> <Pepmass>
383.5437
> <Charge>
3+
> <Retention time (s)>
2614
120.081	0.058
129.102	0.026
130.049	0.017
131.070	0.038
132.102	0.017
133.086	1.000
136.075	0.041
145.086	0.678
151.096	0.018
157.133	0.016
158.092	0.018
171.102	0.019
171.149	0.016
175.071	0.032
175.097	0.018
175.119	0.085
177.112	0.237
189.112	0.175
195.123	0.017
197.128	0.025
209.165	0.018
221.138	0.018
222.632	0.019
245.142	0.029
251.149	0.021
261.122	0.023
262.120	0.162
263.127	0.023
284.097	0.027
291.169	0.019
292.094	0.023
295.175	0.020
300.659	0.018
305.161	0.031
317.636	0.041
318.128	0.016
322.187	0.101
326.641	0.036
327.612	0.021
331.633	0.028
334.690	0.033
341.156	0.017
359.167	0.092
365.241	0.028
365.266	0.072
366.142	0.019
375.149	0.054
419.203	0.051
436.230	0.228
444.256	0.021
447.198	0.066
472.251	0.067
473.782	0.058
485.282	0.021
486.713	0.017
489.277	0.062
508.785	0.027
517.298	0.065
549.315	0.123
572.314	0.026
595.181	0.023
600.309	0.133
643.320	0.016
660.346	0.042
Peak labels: 120.081 (Imm-F) | 158.092 (y1-NH3) | 175.071 (a2) | 175.119 (y1) | 300.659 (b5++) | 305.161 (y2-NH3) | 322.187 (y2) | 341.156 (b3-H2O) | 359.167 (b3) | 419.203 (y3-NH3) | 436.230 (y3) | 444.256 (a4) | 472.251 (b4) | 473.782 (y7++) | 485.282 (int SRLQ) | 508.785 (y8-NH3++) | 517.298 (y8++) | 549.315 (y4) | 572.314 (a5) | 600.309 (b5) | 660.346 (y5-NH3)
Peptide matches: {"DSRLQLNFR": 0.99}
Modifications: none; Formula: C49H81N17O15; Calculated monoisotopic mass: 1147.6098 Da; Share of listed intensity explained: 29%; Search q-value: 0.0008; Order not shown by the fragments: none

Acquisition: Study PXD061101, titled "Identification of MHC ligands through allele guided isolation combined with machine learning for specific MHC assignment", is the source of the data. Organism(s): Homo sapiens. Enzyme: none (no digestion step). Setup: Q Exactive, HCD.